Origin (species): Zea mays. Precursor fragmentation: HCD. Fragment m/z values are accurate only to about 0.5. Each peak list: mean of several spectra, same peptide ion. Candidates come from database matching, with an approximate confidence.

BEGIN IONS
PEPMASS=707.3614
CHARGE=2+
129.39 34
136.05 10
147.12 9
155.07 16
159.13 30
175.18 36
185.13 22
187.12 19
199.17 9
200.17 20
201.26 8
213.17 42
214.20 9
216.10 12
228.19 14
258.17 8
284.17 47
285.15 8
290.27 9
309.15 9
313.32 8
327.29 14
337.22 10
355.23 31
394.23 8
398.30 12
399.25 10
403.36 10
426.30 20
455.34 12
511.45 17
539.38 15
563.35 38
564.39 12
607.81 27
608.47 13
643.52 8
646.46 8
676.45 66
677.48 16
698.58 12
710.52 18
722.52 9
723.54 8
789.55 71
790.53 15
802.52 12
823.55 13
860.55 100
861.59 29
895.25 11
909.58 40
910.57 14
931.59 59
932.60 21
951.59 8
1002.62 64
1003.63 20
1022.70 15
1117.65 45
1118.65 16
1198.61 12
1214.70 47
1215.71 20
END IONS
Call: GAAPDAAALLC[Carbamidomethyl]LDR
Estimated probability: 99%
Alternatives: none found
Modified residues: carbamidomethylation on C11; Calculated mass: 1412.7082 Da; Share of listed intensity explained: 56%
Assignments: {"y1": 175.18, "b3": 200.17, "y2": 290.27, "b5-H2O": 394.23, "y3": 403.36, "a6": 455.34, "y4": 563.35, "y4 M+1": 564.39, "y11 2+": 607.81, "y12 2+": 643.52, "y5": 676.45, "y5 M+1": 677.48, "precursor-H2O 2+": 698.58, "y6": 789.55, "y6 M+1": 790.53, "a10": 823.55, "y7": 860.55, "y7 M+1": 861.59, "y8": 931.59, "y8 M+1": 932.60, "y9": 1002.62, "y9 M+1": 1003.63, "y10": 1117.65, "y10 M+1": 1118.65, "y11": 1214.70, "y11 M+1": 1215.71}